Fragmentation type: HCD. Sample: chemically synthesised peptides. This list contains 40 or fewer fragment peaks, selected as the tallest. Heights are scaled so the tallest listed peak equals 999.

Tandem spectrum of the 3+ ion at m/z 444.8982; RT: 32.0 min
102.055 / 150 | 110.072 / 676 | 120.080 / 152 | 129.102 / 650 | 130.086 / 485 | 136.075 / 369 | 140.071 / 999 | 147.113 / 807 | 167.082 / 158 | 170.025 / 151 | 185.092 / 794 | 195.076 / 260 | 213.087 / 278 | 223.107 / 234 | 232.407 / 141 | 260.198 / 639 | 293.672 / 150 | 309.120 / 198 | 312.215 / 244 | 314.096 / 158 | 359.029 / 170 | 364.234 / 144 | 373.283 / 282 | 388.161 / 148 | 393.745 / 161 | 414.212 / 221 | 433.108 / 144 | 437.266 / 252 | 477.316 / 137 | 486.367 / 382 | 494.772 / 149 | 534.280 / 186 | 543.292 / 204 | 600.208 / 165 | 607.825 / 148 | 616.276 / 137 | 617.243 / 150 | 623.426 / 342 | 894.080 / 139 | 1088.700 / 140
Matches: {"ETNDSYHIILK": "99%"}
Modifications: none
Formula: C59H93N15O20
Calculated monoisotopic mass: 1331.6721 Da
Precursor error: +0.5 ppm
Explained intensity: 58%
Matched peaks:
  147.113 y1
  110.072 immonium H
  129.102 y1-18
  260.198 y2
  130.086 y1-17
  486.367 y4
  136.075 immonium Y
  623.426 y5
  373.283 y3
  213.087 b2-18
  437.266 y7(2+)
  312.215 y5(2+)
  414.212 YHI internal
  543.292 y9-17(2+)
  393.745 y6(2+)
  102.055 a1
  494.772 y8(2+)
  388.161 SYH internal
  364.234 HII internal
  477.316 HIIL internal